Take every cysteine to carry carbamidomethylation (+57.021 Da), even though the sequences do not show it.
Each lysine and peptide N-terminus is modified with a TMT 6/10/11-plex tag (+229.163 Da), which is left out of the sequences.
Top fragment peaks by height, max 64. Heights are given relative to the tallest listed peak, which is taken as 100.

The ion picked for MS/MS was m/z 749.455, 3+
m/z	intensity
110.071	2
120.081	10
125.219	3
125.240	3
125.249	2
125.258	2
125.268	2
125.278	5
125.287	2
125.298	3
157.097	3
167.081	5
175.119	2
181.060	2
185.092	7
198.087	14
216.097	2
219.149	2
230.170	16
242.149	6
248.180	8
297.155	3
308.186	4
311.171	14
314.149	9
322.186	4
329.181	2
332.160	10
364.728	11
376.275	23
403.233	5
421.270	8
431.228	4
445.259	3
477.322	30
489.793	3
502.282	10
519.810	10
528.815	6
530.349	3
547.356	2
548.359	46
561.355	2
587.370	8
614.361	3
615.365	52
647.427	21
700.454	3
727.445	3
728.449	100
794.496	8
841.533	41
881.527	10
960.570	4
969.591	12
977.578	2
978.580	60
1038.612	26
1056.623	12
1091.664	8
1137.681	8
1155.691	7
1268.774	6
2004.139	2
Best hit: SQGIIIQSVLPSFVATK
How sure: 99%
Mods: only the fixed ones; Calculated monoisotopic mass: 2245.3451 Da; Cleavages seen: 15 of 16; Residues the ladder does not order: S1-Q2
Assignments: 728.449 [b5], 978.580 [y7], 615.365 [b4], 548.359 [y3], 841.533 [b6], 477.322 [y2], 1038.612 [b8-H2O], 376.275 [y1], 647.427 [y4], 230.170 [whole tag], 198.087 [int QS-H2O], 311.171 [int IQS-H2O], 969.591 [b7], 1056.623 [b8], 502.282 [b3], 881.527 [y6], 120.081 [imm(F)], 332.160 [int PSF], 314.149 [int PSF-H2O], 794.496 [y5], 1137.681 [b9-H2O], 1091.664 [y8], 587.370 [a4], 185.092 [int PS], 1155.691 [b9], 242.149 [int IQ], 1268.774 [b10], 167.081 [int PS-H2O], 960.570 [y7-H2O], 431.228 [int PSFV], 700.454 [a5], 157.097 [int PS-CO], 530.349 [y3-H2O], 445.259 [b2], 489.793 [y7²⁺], 216.097 [int QS], 329.181 [int IQS]

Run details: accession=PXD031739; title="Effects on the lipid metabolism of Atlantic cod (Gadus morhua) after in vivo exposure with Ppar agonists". organism=Gadus morhua. Recorded for this sample: material: liver. Proteins were proteolysed with trypsin. Measured on Q Exactive (HCD).